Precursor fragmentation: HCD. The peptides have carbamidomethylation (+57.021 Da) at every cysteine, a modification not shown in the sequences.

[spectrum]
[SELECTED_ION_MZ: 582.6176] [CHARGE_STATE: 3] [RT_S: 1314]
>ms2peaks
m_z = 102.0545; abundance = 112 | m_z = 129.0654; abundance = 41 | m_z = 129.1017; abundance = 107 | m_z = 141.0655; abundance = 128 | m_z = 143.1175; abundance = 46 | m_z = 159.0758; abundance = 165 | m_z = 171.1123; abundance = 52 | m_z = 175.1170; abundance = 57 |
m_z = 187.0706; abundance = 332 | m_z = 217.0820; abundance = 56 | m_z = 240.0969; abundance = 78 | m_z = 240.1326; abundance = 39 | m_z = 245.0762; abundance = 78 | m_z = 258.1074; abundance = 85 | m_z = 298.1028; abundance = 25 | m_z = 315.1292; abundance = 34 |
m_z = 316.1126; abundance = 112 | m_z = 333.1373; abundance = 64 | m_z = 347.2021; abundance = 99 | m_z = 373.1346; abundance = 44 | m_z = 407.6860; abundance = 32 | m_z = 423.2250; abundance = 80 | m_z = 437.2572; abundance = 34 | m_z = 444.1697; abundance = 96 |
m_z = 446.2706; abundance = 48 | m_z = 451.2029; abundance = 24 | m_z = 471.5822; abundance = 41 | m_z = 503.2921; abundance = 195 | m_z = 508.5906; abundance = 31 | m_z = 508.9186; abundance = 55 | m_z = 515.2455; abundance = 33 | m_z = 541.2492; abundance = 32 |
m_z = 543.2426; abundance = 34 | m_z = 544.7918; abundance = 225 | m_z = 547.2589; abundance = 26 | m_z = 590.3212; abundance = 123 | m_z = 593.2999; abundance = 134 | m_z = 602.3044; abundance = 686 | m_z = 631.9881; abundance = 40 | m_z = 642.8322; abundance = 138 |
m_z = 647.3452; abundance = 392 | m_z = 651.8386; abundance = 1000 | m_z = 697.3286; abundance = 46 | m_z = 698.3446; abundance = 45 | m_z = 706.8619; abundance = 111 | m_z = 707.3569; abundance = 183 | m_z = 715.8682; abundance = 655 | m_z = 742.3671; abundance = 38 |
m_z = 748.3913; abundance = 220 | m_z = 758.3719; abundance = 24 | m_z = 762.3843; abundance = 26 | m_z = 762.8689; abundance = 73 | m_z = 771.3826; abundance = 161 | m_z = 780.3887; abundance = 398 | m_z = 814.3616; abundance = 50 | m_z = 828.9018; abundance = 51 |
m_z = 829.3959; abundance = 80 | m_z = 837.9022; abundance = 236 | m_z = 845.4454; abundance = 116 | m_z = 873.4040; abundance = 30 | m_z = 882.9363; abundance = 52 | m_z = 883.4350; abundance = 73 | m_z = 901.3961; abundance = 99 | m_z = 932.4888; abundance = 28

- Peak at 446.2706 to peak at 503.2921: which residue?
  The peaks are 57.0215 apart, matching glycine (G) with residue mass 57.0215.

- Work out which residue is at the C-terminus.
  R (arginine).

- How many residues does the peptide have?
  Residues: 17.

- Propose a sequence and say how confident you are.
  ADEQVDRSPTGSGVTAR [high, 99%]

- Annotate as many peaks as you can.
  - imm(E), 102.05
- a2, 159.08
- y1, 175.12
- b2, 187.07
- int(DE-CO), 217.08
- int(EQ-H2O), 240.10
- int(DE), 245.08
- int(EQ), 258.11
- b3-H2O, 298.10
- b3, 316.11
- y3, 347.20
- int(DEQ), 373.13
- b7^2, 407.69
- y9^2, 423.23
- b4, 444.17
- y4, 446.27
- b8^2, 451.20
- y5, 503.29
- a5, 515.25
- b10-H2O^2, 541.25
- b5, 543.24
- y11^2, 544.79
- y6, 590.32
- y12-H2O^2, 593.30
- y12^2, 602.30
- y13-H2O^2, 642.83
- y7, 647.35
- y13^2, 651.84
- y14-H2O^2, 706.86
- y14-NH3^2, 707.36
- y14^2, 715.87
- y8, 748.39
- y15-H2O^2, 771.38
- y15^2, 780.39
- b7, 814.36
- y16-H2O^2, 828.90
- y16-NH3^2, 829.40
- y16^2, 837.90
- y9, 845.45
- a8, 873.40
- b8, 901.40

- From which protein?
  Trans-3-hydroxy-L-proline dehydratase (L3HYPDH, Q96EM0), residues 264 to 280.

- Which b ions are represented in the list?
  b2, b3, b4, b5, b7 and b8.

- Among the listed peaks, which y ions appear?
  y1, y3, y4, y5, y6, y7, y8, y9, y11, y12, y13, y14, y15 and y16.

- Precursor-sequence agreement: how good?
  Computed m/z 582.6186, giving -1.7 ppm error.